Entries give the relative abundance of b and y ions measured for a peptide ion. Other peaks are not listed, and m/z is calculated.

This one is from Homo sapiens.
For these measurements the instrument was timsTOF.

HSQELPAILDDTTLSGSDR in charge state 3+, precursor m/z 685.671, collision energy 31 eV
(434.1994, 100) = y4 / (482.1994, 46) = b4 / (521.2314, 40) = y5 / (590.2780, 64) = y11^2+ / (595.2834, 41) = b5 / (634.3155, 6) = y6 / (660.8251, 64) = b12^2+ / (692.3362, 37) = b6 / (730.8650, 18) = y14^2+ / (735.3632, 65) = y7 /
(763.3734, 50) = b7 / (836.4108, 62) = y8 / (876.4574, 38) = b8 / (951.4378, 44) = y9 / (989.5414, 20) = b9 / (1066.4647, 23) = y10 / (1104.5684, 14) = b10

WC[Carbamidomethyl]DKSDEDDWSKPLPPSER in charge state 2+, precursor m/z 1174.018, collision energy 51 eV
(590.2391, 88) = b4 / (698.3832, 96) = y6 / (795.4359, 48) = y7 / (1036.3677, 62) = b8 / (1151.3947, 81) = b9 / (1552.6010, 100) = b12

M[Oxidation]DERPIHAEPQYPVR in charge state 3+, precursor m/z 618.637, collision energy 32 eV
(380.2110, 99) = y6^2+ / (448.2082, 84) = b7^2+ / (483.7267, 62) = b8^2+ / (534.3035, 58) = y4 / (548.2480, 69) = b9^2+ / (662.3621, 41) = y5 / (742.3354, 100) = b12^2+ / (758.3502, 53) = b6 / (759.4148, 39) = y6 / (888.4574, 61) = y7 /
(895.4091, 32) = b7 / (959.4945, 56) = y8

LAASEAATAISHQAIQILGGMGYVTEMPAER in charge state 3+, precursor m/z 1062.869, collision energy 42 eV
(472.2402, 23) = b5 / (472.2514, 32) = y4 / (603.2919, 21) = y5 / (626.3200, 27) = b13^2+ / (661.8386, 6) = b14^2+ / (715.3621, 31) = b8 / (718.3806, 58) = b15^2+ / (732.3345, 47) = y6 / (782.4099, 42) = b16^2+ / (833.3822, 46) = y7 /
(838.9520, 50) = b17^2+ / (876.4264, 35) = y16^2+ / (895.4940, 35) = b18^2+ / (924.0047, 5) = b19^2+ / (932.4506, 21) = y8 / (952.5154, 93) = b20^2+ / (1046.5464, 41) = b22^2+ / (1095.5139, 19) = y9 / (1128.0781, 25) = b23^2+ / (1152.5354, 100) = y10 /
(1251.6328, 61) = b13 / (1292.6575, 14) = b26^2+ / (1397.6188, 13) = y13 / (1466.2206, 28) = y28^2+